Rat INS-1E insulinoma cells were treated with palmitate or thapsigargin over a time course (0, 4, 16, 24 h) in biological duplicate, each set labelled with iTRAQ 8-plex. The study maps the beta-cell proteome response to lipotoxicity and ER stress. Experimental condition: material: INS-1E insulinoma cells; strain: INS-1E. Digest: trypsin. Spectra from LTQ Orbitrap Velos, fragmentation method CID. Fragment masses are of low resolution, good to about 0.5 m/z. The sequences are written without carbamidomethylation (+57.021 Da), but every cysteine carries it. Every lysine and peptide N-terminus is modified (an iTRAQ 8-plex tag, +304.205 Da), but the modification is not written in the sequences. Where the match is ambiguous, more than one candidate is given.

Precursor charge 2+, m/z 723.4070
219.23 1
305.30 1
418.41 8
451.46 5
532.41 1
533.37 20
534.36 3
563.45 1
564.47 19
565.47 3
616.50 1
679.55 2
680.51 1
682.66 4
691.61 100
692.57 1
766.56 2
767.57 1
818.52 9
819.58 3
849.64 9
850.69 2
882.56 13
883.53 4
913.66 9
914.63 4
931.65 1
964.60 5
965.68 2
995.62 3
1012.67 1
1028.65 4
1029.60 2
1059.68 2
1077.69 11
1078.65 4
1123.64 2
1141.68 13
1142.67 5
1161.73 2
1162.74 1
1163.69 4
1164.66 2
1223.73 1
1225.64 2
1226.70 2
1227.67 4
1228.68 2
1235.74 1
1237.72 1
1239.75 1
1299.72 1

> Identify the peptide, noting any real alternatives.
LDM(ox)SDLK [almost certain, 99%]

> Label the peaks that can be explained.
418.41	b1
451.46	y1
533.37	b2
534.36	b2 iso1
564.47	y2
565.47	y2 iso1
679.55	y3
766.56	y4
882.56	b5
883.53	b5 iso1
913.66	y5
914.63	y5 iso1
995.62	b6
1028.65	y6
1029.60	y6 iso1

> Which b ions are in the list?
b1, b2, b5 and b6.

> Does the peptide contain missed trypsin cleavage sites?
No, none.

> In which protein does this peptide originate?
Acyl-CoA desaturase 1 (Scd1, P07308, Rattus norvegicus), residues 199 to 205; number of other genes with the same peptide: 6.

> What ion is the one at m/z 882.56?
m/z 882.56 is assigned as b5, that is, the first 5 residues (LDMSD), charge 1+.